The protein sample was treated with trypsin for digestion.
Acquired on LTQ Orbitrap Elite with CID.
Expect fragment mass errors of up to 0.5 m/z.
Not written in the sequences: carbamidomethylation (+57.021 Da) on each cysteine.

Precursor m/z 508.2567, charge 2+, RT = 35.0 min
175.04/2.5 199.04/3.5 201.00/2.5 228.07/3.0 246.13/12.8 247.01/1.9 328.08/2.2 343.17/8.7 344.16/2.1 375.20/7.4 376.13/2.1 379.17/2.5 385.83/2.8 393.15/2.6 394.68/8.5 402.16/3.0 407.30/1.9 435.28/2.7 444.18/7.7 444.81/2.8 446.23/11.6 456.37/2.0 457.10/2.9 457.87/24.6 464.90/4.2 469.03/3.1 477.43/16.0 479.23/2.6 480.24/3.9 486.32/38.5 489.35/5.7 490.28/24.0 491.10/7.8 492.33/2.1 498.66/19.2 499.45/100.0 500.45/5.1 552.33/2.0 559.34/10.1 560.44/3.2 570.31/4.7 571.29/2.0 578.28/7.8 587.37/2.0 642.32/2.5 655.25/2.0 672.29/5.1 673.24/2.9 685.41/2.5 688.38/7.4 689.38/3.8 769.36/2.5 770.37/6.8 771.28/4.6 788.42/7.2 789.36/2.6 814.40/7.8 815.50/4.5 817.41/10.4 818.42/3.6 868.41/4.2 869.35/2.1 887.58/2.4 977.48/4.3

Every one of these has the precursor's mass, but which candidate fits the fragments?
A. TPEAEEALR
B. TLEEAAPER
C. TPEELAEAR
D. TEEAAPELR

TPEELAEAR, option C. Matches (b and y ions) = 6 for A, 4 for B, 13 for C and 3 for D.

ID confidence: 0.99
Annotated peaks: y1 at 175.04 | y2 at 246.13 | y3 at 375.20 | y4 at 446.23 | y5 at 559.34 | y6 at 688.38 | y7 at 817.41 | y8^2+ at 457.87 | b2 at 199.04 | b3 at 328.08 | b4 at 457.10 | b5 at 570.31 | b7 at 770.37 | b5-H2O at 552.33 | parent-H2O^2+ at 499.45 | y3 isotope at 376.13 | y5 isotope at 560.44 | b5 isotope at 571.29 | y6 isotope at 689.38 | y7 isotope at 818.42